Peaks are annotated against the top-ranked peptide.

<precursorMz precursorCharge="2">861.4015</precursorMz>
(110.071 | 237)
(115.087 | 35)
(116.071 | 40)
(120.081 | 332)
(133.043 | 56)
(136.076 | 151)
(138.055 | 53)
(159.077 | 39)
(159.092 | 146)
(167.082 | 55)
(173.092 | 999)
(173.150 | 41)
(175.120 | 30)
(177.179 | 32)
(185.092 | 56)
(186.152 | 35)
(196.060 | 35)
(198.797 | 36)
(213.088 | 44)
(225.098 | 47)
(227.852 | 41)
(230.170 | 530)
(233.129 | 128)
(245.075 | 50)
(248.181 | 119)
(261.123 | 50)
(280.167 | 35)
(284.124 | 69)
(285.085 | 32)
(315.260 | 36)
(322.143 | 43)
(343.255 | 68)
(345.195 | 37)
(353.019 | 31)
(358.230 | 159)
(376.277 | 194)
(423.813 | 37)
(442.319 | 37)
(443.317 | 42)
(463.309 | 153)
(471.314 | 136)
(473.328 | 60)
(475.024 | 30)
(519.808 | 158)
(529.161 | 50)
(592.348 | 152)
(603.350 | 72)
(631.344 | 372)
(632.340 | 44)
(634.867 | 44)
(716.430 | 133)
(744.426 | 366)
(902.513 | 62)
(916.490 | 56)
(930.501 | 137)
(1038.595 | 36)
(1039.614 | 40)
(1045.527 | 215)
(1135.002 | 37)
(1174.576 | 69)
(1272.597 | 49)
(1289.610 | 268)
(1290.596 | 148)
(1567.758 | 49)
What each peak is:
173.092: y2 +PG
358.230: b1 +[+229.1629]-Q
471.314: b2 +L
631.344: b3 +C[+57.0215]
744.426: b4 +L
930.501: b5 +W
1045.527: b6 +D
1174.576: b7 +E
1289.610: b8 +D
443.317: a2
603.350: a3
716.430: a4
902.513: a5
185.092: int. DP-CO
213.088: int. DP
233.129: int. PY-CO
245.075: int. DE
261.123: int. PY
133.043: immonium C(cam)
136.076: immonium Y
159.092: immonium W
230.170: whole tag
Best match: [+229.1629]-QLC[+57.0215]LWDEDPYPG (almost certain, 99%)
Chemical formula: C75[13C]4H113N16[15N]O24S
Matched intensity: 59%
Bond coverage: 9 of 11
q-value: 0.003
Source protein: Out at first protein homolog (OAF, Q86UD1)
Position in protein: 262-273
Species: Homo sapiens
Measured neutral mass: 1720.788 Da

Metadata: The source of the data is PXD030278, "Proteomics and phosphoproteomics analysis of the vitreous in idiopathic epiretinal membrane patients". organism=Homo sapiens. Experimental condition: material: vitreous humor. Proteins were proteolysed with trypsin. The fragmentation method was HCD, and the measurements were made on Orbitrap Exploris 480.